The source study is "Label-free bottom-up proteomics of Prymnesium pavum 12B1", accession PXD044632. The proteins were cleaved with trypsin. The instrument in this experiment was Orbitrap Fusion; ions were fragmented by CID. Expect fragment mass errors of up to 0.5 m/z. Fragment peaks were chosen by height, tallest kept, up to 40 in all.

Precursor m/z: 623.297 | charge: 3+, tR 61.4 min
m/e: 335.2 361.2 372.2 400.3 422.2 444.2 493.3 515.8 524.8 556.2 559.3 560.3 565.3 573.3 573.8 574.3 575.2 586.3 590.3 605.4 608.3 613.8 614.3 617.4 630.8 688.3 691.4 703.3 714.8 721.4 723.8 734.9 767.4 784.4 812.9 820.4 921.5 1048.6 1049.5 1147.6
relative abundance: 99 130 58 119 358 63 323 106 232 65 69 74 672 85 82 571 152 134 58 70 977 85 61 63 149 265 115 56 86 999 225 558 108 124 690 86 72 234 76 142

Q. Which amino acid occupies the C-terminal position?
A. R, that is, arginine.

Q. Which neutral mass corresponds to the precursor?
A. Result 1866.869 Da; calc: (m/z − 1.00728) × 3.

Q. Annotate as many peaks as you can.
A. y2 +C(cam)R = 335.2, y3 +S = 422.2, y4 +A = 493.3, y5 +D = 608.3, y6 +L = 721.4, y6++ = 361.2, y7 +V = 820.4, y8 +T = 921.5, b5 = 586.3, b7 +PT = 784.4, b9 +YT = 1048.6, b9++ = 524.8, b10 +V = 1147.6, b10++ = 574.3, b11++ +L = 630.8, b12++ +D = 688.3, b13++ +A = 723.8, y5-H2O = 590.3, y6-H2O = 703.3, b9-H2O++ = 515.8, b10-H2O++ = 565.3, b13-H2O++ = 714.8, b14++ or b7-NH3 = 767.4, precursor-H2O+++ = 617.4, b9 isotope = 1049.5

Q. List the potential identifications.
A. IKNDDPTYTVLDASC(cam)R (high)

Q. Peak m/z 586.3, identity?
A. The ion b5 accounts for m/z 586.3: the first 5 residues (IKNDD), charge 1+.

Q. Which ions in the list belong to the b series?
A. b5, b7, b9, b10, b11, b12 and b13.